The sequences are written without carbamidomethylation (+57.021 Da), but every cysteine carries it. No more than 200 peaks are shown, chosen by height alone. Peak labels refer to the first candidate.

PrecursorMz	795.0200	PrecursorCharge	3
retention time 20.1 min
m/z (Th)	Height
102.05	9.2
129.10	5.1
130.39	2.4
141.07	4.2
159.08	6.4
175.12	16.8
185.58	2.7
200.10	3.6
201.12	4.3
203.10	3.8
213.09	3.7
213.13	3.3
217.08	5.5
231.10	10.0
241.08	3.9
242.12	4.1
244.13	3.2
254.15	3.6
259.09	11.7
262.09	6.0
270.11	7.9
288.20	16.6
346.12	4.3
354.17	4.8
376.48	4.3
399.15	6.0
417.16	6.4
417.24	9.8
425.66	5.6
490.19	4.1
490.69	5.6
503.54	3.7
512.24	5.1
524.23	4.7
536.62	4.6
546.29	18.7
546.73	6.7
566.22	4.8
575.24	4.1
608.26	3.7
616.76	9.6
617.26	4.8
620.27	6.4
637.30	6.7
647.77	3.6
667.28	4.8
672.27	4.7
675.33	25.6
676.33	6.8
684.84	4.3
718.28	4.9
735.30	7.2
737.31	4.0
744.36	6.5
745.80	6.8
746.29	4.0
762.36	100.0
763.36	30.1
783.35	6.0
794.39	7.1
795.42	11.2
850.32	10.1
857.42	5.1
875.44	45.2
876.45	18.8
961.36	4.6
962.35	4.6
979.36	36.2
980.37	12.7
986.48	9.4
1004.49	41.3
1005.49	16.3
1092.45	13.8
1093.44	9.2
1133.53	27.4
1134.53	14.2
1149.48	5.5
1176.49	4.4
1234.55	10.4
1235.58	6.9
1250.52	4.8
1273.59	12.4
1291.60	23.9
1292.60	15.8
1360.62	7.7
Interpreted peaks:
y1	175.12
y2	288.20
y3	417.24
y4	546.29
y5	675.33
y6	762.36
y7	875.44
y8	1004.49
y9	1133.53
y11	1291.60
b2	262.09
b5	620.27
b6	735.30
b7	850.32
b7++	425.66
b8	979.36
b8++	490.19
b9	1092.45
b9++	546.73
b10	1149.48
b10++	575.24
b11	1250.52
y6-H2O	744.36
y8-H2O	986.48
y11-H2O	1273.59
y11-H2O++	637.30
b8-H2O	961.36
b11-H2O++	616.76
b13-H2O++	745.80
b13-NH3++	746.29
internal GT-H2O	141.07
internal GT	159.08
internal LS	201.12
internal TE-CO	203.10
internal TE-H2O	213.09
internal SE	217.08
internal TE	231.10
internal EE-H2O	241.08
internal EE	259.09
internal TED	346.12
internal GTEE	417.16
imm. E	102.05
b11-H2O++ isotope	617.26
y5 isotope	676.33
y6 isotope	763.36
y7 isotope	876.45
b8 isotope	980.37
y8 isotope	1005.49
b9 isotope	1093.44
y9 isotope	1134.53
y11 isotope	1292.60
Proposed peptides: {"M(+15.99)NKTEDDELGTEELSEEELR": "99%"}
Modified residues: oxidation on M1 | Formula: C95H155N25O44S | Monoisotopic mass: 2382.0380 Da | Share of listed intensity explained: 80% | Backbone bonds with an ion: 16 of 19 | From protein: DNA replication licensing factor mcm7-B (mcm7-b, Q7ZXB1) | Observed mass: 2382.038 Da

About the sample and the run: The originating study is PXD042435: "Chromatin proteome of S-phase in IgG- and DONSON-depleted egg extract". Sample: Xenopus laevis. Recorded for this sample: material: egg extract replicating chromatin; fraction: band 07. Digest: trypsin. The instrument used was Orbitrap Fusion Lumos.